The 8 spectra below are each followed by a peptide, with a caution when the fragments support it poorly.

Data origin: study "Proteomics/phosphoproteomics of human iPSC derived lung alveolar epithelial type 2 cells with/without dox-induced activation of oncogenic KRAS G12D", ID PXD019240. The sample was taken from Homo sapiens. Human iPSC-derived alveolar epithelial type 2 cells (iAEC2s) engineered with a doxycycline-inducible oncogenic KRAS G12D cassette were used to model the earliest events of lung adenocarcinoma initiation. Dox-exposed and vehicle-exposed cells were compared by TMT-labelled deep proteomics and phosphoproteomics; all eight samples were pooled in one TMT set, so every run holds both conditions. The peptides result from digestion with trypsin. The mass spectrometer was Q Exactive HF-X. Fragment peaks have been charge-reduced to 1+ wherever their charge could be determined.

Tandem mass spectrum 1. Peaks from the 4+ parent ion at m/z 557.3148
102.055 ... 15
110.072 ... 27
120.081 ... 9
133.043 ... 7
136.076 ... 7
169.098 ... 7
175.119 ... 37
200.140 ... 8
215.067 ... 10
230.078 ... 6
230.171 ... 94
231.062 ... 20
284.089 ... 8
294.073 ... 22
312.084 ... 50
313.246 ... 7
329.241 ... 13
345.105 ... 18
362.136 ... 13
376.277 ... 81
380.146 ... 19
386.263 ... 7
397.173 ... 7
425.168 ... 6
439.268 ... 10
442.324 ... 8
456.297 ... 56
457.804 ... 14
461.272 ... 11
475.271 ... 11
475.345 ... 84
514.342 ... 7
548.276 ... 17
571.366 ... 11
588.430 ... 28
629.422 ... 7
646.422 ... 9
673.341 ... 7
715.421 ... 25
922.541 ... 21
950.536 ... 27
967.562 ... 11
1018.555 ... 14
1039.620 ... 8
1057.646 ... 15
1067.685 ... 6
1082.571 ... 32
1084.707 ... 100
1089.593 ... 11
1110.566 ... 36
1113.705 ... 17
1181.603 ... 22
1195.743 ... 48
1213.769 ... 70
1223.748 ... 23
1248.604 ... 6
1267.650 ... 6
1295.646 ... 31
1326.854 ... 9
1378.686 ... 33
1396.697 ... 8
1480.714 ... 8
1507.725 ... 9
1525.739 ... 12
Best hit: [+229.1629]-VIESGPHC[+57.0215]ANTEIIVK[+229.1629] at M+1
Probability: 98%
Not ruled out: none in contention
Modifications: a TMT 6/10/11-plex tag on the N-terminus, carbamidomethylation on C8 and a TMT 6/10/11-plex tag on K16
Monoisotopic mass: 2224.2291 Da
Organism: Homo sapiens
Interpreted peaks: y_1 +K[+229.1629] at 376.277, y_2 +V at 475.345, y_3 +I at 588.430, b_1 +[+229.1629]-V at 329.241, b_2 +I at 442.324, b_3 +E at 571.366, b_5 +SG at 715.421, b_7^2 +PH at 475.271, E immonium at 102.055, H immonium at 110.072, C(cam) immonium at 133.043, intact tag at 230.171

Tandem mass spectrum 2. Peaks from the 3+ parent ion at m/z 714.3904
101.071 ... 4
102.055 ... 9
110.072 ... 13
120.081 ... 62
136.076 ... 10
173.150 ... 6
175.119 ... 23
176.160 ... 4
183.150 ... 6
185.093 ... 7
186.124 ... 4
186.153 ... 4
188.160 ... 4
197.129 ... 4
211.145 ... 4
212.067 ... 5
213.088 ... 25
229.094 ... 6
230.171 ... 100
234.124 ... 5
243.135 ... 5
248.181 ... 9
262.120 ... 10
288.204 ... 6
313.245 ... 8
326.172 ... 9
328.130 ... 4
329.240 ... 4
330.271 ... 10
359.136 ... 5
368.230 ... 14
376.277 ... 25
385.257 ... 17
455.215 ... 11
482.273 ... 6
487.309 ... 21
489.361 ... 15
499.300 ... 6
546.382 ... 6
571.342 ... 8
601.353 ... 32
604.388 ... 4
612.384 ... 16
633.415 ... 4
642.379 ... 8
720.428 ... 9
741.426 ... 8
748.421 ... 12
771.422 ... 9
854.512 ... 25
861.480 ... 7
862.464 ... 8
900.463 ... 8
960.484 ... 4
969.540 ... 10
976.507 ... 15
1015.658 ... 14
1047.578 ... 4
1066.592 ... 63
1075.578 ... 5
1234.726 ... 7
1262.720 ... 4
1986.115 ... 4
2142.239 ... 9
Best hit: K[+229.1629]ENFNNVPDLELNPIR
Probability: 98%
Not ruled out: none in contention
Modifications: a TMT 6/10/11-plex tag on K1
Monoisotopic mass: 2140.1480 Da
Precursor mass error: +0.7 ppm
Organism: Homo sapiens
Interpreted peaks: y_1 +R at 175.119, y_2 +I at 288.204, y_3 +P at 385.257, y_4 +N at 499.300, y_5 +L at 612.384, y_6 +E at 741.426, y_7 +L at 854.512, y_8 +D at 969.540, y_9 +P at 1066.592, b_2 +K[+229.1629]E at 487.309, b_3 +N at 601.353, b_4 +F at 748.421, b_5 +N at 862.464, b_6 +N at 976.507, b_7 +V at 1075.578, y_3-NH3 at 368.230, y_4-NH3 at 482.273, a_1 at 330.271, a_4 at 720.428, a_7 at 1047.578, int. PI-CO at 183.150, int. PD-CO at 185.093, int. VP at 197.129, int. PI at 211.145, int. PD at 213.088, int. NN at 229.094, int. NF-CO at 234.124, int. LE at 243.135, int. NF at 262.120, int. PDL at 326.172, int. PDLE at 455.215, E immonium at 102.055, F immonium at 120.081, intact tag at 230.171

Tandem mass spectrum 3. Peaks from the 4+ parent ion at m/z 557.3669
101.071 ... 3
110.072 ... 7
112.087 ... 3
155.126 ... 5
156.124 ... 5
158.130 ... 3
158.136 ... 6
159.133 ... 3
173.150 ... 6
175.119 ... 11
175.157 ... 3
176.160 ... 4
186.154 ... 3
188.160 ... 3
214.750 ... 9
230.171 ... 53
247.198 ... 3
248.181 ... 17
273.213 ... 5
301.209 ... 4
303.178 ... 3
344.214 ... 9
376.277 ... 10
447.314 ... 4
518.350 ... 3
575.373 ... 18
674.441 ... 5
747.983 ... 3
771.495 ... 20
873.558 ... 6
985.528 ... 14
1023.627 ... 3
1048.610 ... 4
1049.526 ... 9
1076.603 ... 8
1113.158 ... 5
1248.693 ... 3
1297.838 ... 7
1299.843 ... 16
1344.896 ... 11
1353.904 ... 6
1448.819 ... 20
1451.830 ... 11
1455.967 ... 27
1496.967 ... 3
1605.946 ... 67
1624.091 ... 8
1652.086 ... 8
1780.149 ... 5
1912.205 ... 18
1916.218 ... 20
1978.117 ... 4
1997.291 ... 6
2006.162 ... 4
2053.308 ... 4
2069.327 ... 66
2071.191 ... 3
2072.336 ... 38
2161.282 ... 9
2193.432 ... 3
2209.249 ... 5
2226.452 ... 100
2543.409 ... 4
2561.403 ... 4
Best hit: AGGTK[+229.1629]PK[+229.1629]K[+229.1629]PVGAAK[+229.1629]
Probability: 90%
Not ruled out: none in contention
Modifications: a TMT 6/10/11-plex tag on K5, a TMT 6/10/11-plex tag on K7, a TMT 6/10/11-plex tag on K8 and a TMT 6/10/11-plex tag on K14
Monoisotopic mass: 2225.4395 Da
Precursor mass error: -0.4 ppm
Organism: Homo sapiens
Interpreted peaks: y_1 +K[+229.1629] at 376.277, y_2 +A at 447.314, y_3 +A at 518.350, y_4 +G at 575.373, y_5 +V at 674.441, y_6 +P at 771.495, b_8 at 1455.967, b_10 +PV at 1652.086, b_12 +GA at 1780.149, a_2 at 101.071, a_10 at 1624.091, precursor at 2226.452, intact tag at 230.171

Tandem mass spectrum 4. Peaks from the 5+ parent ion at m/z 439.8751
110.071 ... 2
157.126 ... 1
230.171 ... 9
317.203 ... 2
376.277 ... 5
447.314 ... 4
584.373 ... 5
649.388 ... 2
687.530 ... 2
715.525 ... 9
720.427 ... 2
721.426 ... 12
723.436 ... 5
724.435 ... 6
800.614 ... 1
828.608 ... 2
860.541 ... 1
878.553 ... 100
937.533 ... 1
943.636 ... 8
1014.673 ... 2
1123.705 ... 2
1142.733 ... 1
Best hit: K[+229.1629]K[+229.1629]LDAQVQELHAK[+229.1629]
Probability: 85%
Not ruled out: [+229.1629]-KK[+229.1629]LDAQVQELHAK[+229.1629], 15%
Modifications: a TMT 6/10/11-plex tag on K1, a TMT 6/10/11-plex tag on K2 and a TMT 6/10/11-plex tag on K13
Monoisotopic mass: 2194.3406 Da
Precursor mass error: -0.7 ppm
Organism: Homo sapiens
Interpreted peaks (top candidate): y_1 +K[+229.1629] at 376.277, y_2 +A at 447.314, y_3 +H at 584.373, b_2 +K[+229.1629]K[+229.1629] at 715.525, b_3 +L at 828.608, b_4 +D at 943.636, b_5 +A at 1014.673, b_6 +Q at 1142.733, y_6-NH3 at 937.533, a_2 at 687.530, a_3 at 800.614, H immonium at 110.071, intact tag at 230.171

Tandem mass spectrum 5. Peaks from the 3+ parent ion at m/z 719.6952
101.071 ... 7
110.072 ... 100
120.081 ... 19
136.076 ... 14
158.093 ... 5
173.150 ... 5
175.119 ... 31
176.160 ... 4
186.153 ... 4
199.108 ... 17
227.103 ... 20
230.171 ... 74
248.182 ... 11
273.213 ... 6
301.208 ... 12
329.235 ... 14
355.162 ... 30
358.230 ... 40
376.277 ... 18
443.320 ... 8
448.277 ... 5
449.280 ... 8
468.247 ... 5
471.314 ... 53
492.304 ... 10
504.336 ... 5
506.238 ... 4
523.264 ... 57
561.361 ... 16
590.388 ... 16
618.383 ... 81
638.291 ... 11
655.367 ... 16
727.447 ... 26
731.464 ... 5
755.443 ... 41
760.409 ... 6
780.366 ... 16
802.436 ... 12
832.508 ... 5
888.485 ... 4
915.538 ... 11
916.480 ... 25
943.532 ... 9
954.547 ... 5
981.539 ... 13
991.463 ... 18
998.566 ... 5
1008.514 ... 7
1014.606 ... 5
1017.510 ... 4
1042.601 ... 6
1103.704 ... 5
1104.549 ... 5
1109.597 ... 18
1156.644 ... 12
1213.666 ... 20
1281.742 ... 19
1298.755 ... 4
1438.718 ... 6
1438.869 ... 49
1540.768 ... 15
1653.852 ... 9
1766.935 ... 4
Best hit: [+229.1629]-VYYFNHITNASQWER
Probability: 95%
Not ruled out: none in contention
Modifications: a TMT 6/10/11-plex tag on the N-terminus
Monoisotopic mass: 2156.0642 Da
Precursor mass error: -0.2 ppm
Organism: Homo sapiens
Interpreted peaks: y_1 +R at 175.119, y_8 at 991.463, y_9 +I at 1104.549, b_2 +[+229.1629]-VY at 492.304, b_3 +Y at 655.367, b_4 +F at 802.436, b_5 +N at 916.480, y_1-NH3 at 158.093, a_5 at 888.485, Q immonium at 101.071, H immonium at 110.072, F immonium at 120.081, Y immonium at 136.076, intact tag at 230.171

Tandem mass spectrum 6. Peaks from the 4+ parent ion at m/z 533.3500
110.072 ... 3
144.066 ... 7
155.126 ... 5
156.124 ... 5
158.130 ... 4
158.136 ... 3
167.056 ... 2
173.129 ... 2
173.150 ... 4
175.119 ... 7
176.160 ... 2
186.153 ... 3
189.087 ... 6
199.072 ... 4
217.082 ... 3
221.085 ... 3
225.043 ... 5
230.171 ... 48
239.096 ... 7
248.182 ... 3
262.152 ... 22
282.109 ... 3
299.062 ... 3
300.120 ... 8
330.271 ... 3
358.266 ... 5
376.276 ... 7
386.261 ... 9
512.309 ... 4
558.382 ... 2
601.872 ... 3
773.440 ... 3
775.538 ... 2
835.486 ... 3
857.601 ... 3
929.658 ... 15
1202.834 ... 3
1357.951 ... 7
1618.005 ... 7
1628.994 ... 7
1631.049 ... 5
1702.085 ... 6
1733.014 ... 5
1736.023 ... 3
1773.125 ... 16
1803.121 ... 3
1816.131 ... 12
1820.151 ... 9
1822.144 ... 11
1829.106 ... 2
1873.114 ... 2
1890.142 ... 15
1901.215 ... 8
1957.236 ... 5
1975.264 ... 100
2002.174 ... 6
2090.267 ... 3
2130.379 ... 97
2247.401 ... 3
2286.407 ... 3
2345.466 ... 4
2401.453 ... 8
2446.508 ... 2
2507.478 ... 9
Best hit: [+229.1629]-KAASGEAK[+229.1629]PK[+229.1629]VK[+229.1629]
Probability: 80%
Not ruled out: none in contention
Interpreted peaks: y_1 +K[+229.1629] at 376.276, y_4 +PK[+229.1629]V at 929.658, y_6 +AK[+229.1629] at 1357.951, y_9 +SGE at 1631.049, y_10 +A at 1702.085, y_11 +A at 1773.125, b_1 +[+229.1629]-K at 358.266, b_6 at 773.440, a_1 at 330.271, precursor at 2130.379, intact tag at 230.171

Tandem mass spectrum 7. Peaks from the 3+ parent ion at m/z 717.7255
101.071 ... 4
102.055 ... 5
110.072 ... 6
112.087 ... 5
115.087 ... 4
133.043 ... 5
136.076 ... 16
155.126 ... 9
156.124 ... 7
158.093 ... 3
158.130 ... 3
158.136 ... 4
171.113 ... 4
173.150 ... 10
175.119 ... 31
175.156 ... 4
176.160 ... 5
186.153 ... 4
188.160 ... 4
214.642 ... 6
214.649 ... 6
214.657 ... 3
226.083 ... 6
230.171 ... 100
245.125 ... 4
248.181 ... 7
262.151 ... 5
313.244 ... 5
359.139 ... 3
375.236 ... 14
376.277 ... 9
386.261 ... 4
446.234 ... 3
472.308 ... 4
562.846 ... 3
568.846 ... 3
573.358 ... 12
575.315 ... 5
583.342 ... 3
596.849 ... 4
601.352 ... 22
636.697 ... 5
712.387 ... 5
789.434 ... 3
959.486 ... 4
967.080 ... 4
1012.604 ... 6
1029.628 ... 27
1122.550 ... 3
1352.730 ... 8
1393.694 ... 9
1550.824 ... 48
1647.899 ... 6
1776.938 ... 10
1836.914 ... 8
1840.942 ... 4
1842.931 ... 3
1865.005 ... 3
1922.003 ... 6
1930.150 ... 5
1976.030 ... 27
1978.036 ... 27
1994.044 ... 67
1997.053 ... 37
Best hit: ENK[+229.1629]PTC[+57.0215]YPK[+229.1629]AEISR
Probability: 99%
Not ruled out: none in contention
Modifications: a TMT 6/10/11-plex tag on K3, carbamidomethylation on C6 and a TMT 6/10/11-plex tag on K9
Monoisotopic mass: 2150.1560 Da
Precursor mass error: -0.6 ppm
Organism: Homo sapiens
Interpreted peaks: y_1 +R at 175.119, y_2 +S at 262.151, y_3 +I at 375.236, y_5 +AE at 575.315, y_7 +PK[+229.1629] at 1029.628, y_8^2 +Y at 596.849, y_9 +C[+57.0215] at 1352.730, y_11 +PT at 1550.824, y_12^3 +K[+229.1629] at 636.697, b_3 +ENK[+229.1629] at 601.352, b_6 +PTC[+57.0215] at 959.486, b_7 +Y at 1122.550, b_10 +PK[+229.1629]A at 1647.899, b_11 +E at 1776.938, y_1-NH3 at 158.093, y_2-NH3 at 245.125, y_7-NH3 at 1012.604, b_2-H2O at 226.083, b_3-H2O at 583.342, a_1 at 102.055, a_3 at 573.358, int. PTC[+57.0215] at 359.139, R-NH3 immonium at 112.087, C(cam) immonium at 133.043, Y immonium at 136.076, intact tag at 230.171

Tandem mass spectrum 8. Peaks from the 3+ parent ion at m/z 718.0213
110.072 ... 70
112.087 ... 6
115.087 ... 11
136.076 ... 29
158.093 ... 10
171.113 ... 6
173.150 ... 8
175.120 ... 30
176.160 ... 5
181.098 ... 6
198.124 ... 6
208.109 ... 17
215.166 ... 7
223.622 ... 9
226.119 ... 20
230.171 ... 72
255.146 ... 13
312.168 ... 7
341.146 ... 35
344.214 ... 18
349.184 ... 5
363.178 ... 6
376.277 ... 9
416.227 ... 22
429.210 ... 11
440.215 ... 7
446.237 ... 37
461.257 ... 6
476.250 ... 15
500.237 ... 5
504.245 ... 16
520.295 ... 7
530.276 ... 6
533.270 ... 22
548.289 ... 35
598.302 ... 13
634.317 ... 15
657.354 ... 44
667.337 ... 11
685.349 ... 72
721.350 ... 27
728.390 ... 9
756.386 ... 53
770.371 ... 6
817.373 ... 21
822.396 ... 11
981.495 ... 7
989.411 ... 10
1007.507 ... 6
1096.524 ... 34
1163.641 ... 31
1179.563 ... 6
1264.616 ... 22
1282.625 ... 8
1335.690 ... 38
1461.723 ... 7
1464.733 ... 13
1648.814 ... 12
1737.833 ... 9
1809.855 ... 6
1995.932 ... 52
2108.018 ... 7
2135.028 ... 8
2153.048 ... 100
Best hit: [+229.1629]-NC[+57.0215]PTN[+0.9840]GDK[+229.1629]NFESGPR
Probability: 90%
Not ruled out: none in contention
Modifications: a TMT 6/10/11-plex tag on the N-terminus, carbamidomethylation on C2, deamidation on N5 and a TMT 6/10/11-plex tag on K8
Monoisotopic mass: 2151.0421 Da
Precursor mass error: +0.0 ppm
Organism: Homo sapiens
Interpreted peaks: y_1 +R at 175.120, y_4 +SGP at 416.227, y_8 at 1163.641, y_10 +GD at 1335.690, y_13 +PTN[+0.9840] at 1648.814, b_1 +[+229.1629]-N at 344.214, b_2 +C[+57.0215] at 504.245, b_5 +PTN[+0.9840] at 817.373, y_1-NH3 at 158.093, y_2-NH3 at 255.146, y_3-NH3 at 312.168, a_2 at 476.250, R-NH3 immonium at 112.087, intact tag at 230.171